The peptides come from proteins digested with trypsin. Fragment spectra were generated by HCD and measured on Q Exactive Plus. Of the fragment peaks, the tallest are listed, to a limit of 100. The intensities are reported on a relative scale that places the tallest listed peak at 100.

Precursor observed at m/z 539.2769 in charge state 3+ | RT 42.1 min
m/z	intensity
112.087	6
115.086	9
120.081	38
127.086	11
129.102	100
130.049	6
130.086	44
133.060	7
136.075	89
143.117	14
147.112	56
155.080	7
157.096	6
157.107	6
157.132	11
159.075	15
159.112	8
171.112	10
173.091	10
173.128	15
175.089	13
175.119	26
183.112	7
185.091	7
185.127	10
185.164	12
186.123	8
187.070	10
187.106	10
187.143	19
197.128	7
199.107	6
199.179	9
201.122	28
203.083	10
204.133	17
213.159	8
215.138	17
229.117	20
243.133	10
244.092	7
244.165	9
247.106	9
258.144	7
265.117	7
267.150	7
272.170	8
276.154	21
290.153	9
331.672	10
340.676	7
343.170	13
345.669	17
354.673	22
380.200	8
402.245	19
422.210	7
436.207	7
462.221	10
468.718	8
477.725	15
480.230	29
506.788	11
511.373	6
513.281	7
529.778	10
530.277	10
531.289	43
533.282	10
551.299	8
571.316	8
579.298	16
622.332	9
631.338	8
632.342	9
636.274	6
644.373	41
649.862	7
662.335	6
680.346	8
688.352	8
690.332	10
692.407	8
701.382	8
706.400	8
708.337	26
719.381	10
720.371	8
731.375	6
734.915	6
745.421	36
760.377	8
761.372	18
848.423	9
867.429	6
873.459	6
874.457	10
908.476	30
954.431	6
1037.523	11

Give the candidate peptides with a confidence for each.
1. EGRHVEYTLEQVR | confident

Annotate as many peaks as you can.
imm. R-NH3 = 112.087 | imm. Y = 136.075 | y1-H2O = 157.107 | a2 = 159.075 | y1 = 175.119 | b2 = 187.070 | b5 2+ = 290.153 | b3 = 343.170 | b6-H2O 2+ = 345.669 | b6 2+ = 354.673 | y3 = 402.245 | b7 2+ = 436.207 | b4-H2O = 462.221 | b8-H2O 2+ = 477.725 | b4 = 480.230 | y4-H2O = 513.281 | y4 = 531.289 | parent-H2O 3+ = 533.282 | a5 = 551.299 | b5 = 579.298 | y5 = 644.373 | a6 = 680.346 | b6-H2O = 690.332 | b6 = 708.337 | y6 = 745.421 | y7 = 908.476 | b8-H2O = 954.431 | y8 = 1037.523

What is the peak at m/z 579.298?
What appears at m/z 579.298 is b5, namely the first 5 residues (EGRHV), charge 1+.

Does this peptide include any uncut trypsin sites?
Number missed: 1, directly after R3.